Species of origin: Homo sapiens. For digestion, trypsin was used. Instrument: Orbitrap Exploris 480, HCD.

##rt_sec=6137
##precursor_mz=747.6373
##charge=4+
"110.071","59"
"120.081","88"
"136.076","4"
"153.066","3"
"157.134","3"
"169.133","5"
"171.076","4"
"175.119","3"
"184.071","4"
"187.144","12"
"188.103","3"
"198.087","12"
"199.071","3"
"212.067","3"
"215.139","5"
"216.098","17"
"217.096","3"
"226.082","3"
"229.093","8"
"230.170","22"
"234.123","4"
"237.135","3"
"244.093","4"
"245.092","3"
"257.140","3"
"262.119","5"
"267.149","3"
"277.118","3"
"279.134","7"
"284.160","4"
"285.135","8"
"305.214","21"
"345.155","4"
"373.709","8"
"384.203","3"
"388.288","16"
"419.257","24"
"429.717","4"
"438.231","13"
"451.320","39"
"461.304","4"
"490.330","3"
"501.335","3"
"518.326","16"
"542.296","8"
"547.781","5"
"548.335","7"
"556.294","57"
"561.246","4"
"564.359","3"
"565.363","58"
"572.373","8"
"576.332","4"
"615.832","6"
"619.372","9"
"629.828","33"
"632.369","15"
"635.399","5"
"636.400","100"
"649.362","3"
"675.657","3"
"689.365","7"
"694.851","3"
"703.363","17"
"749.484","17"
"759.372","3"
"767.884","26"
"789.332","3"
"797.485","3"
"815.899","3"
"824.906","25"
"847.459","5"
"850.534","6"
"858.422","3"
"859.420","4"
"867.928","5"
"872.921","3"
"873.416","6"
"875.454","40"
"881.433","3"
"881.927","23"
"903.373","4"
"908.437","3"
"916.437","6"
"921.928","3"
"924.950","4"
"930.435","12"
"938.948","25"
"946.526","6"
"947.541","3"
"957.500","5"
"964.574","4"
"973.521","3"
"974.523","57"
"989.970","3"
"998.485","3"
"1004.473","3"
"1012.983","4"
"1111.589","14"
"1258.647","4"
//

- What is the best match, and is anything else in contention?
  - [TMTpro]-NVNNEVHFFENNNFNTIANK[TMTpro] (99%)

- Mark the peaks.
  110.071 H immonium | 120.081 F immonium | 187.144 internal TI-CO | 188.103 internal NT-CO | 198.087 internal NT-H2O | 215.139 internal TI | 216.098 internal NT | 226.082 internal NE-H2O | 229.093 internal NN | 234.123 internal NF-CO | 237.135 internal VH | 244.093 internal NE | 257.140 internal HF-CO | 262.119 internal NF | 277.118 internal FE | 285.135 internal HF | 305.214 cleaved tag | 384.203 internal VHF | 419.257 b1 | 451.320 y1 | 490.330 a2 | 518.326 b2 | 547.781 b7-NH3^2+ | 548.335 y2-NH3 | 556.294 b7^2+ | 561.246 internal HFFE | 565.363 y2 | 619.372 y3-NH3 | 629.828 b8^2+ | 632.369 b3 | 636.400 y3 | 694.851 b9-NH3^2+ | 703.363 b9^2+ | 749.484 y4 | 759.372 b10-NH3^2+ | 767.884 b10^2+ | 815.899 b11-H2O^2+ | 824.906 b11^2+ | 847.459 a5 | 850.534 y5 | 858.422 b5-NH3 | 872.921 b12-H2O^2+ | 873.416 b12-NH3^2+ | 875.454 b5 | 881.927 b12^2+ | 930.435 b13-NH3^2+ | 938.948 b13^2+ | 946.526 a6 | 947.541 y6-NH3 | 957.500 b6-NH3 | 964.574 y6 | 974.523 b6 | 1111.589 b7 | 1258.647 b8

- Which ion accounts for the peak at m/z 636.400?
  The signal at m/z 636.400 is annotated y3: the last 3 residues (ANK), charge 1+.